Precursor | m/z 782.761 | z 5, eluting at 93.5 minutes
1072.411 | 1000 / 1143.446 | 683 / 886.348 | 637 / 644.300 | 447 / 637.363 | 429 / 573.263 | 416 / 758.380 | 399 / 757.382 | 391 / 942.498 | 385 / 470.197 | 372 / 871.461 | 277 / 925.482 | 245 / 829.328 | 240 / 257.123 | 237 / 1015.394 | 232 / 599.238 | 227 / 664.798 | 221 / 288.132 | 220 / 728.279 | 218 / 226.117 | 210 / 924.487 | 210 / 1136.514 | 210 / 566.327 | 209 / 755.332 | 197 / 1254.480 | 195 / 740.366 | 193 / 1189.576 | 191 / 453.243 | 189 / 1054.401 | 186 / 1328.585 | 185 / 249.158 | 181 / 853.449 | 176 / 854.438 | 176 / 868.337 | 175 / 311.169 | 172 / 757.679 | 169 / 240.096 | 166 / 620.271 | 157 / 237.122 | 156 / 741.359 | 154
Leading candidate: GTFPQLNLAPVNFDALFM(+15.99)NYLQQQAGEGTEEHQDA - 0.90
Mods: oxidation on M18
Formula: C172H253N45O58S
Theoretical neutral mass: 3908.7952 Da
Matched intensity: 78%
Cleavages seen: 11 of 34
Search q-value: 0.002
Precursor neutral mass: 3908.769 Da
Interpreted peaks: 226.117 [int. PQ]; 257.123 [int. QQ]; 288.132 [b_3-H2O]; 311.169 [int. PVN]; 453.243 [int. PQLN]; 470.197 [y_4]; 566.327 [int. PQLNL]; 573.263 [int. PVNFD]; 599.238 [y_5]; 637.363 [int. PQLNLA]; 644.300 [int. PVNFDA]; 728.279 [y_6]; 740.366 [b_7-H2O]; 741.359 [b_7-NH3]; 758.380 [b_7]; 829.328 [y_7]; 853.449 [b_8-H2O]; 854.438 [b_8-NH3]; 868.337 [y_8-H2O]; 871.461 [b_8]; 886.348 [y_8]; 924.487 [b_9-H2O]; 942.498 [b_9]; 1015.394 [y_9]; 1054.401 [y_10-H2O]; 1072.411 [y_10]; 1143.446 [y_11]; 1254.480 [y_12-NH3]

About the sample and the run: The sample was digested using trypsin. Acquired on Orbitrap Fusion Lumos with HCD.